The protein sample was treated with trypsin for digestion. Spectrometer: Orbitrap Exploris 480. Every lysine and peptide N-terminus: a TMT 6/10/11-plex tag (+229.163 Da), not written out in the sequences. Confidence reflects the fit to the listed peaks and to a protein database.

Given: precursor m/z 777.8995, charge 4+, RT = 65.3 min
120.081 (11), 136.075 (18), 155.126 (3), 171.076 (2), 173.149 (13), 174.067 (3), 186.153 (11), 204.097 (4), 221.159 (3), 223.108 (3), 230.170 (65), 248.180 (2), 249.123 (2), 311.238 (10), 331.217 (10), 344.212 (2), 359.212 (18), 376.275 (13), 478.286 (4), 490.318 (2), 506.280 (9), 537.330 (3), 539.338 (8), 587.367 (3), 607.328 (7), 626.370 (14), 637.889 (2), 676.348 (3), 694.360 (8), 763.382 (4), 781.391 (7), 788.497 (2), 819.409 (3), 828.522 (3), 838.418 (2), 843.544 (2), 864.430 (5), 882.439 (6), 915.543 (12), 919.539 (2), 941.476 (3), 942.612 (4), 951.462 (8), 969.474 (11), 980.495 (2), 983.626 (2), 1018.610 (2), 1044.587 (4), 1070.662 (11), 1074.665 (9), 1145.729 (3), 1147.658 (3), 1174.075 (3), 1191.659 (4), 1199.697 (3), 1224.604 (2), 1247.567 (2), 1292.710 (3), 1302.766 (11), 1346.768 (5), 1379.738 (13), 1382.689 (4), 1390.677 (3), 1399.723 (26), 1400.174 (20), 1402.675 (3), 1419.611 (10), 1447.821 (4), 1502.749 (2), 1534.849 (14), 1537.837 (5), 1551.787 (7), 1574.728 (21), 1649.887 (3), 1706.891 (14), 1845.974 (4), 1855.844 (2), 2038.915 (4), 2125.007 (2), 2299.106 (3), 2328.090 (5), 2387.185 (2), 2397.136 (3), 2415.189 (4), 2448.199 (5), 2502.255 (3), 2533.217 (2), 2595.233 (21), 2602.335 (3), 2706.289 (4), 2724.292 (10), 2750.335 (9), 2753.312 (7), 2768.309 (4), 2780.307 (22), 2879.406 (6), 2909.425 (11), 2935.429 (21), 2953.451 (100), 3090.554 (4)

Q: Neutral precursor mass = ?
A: The neutral mass is 3107.569 Da, from (m/z − 1.00728) × 4.

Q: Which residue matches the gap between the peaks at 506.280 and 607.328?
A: The two peaks differ by 101.048; this matches threonine (T), residue mass 101.048.

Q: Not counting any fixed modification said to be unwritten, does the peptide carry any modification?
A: Yes, it bears deamidation on Q1.

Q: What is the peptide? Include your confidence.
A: Q(+0.98)FTSSTSYNRGDSTFESKSYK 99%

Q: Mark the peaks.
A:
120.081	immonium F
136.075	immonium Y
230.170	intact tag
331.217	a1
359.212	b1
376.275	y1
478.286	a2
506.280	b2
539.338	y2
607.328	b3
626.370	y3
676.348	b4-H2O
694.360	b4
763.382	b5-H2O
781.391	b5
864.430	b6-H2O
882.439	b6
941.476	a7
951.462	b7-H2O
969.474	b7
983.626	y4
1070.662	y5
1199.697	y6
1346.768	y7
1402.675	b10
1447.821	y8
1534.849	y9
1574.728	b12
1649.887	y10
1706.891	y11
1845.974	y12-NH3
2038.915	b16
2502.255	y18

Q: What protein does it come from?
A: Fibrinogen alpha chain (FGA, P02671), residues 582 to 602.

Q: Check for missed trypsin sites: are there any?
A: 2 left uncut: after R10 and K18.

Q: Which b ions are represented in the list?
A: b1, b2, b3, b4, b5, b6, b7, b10, b12 and b16.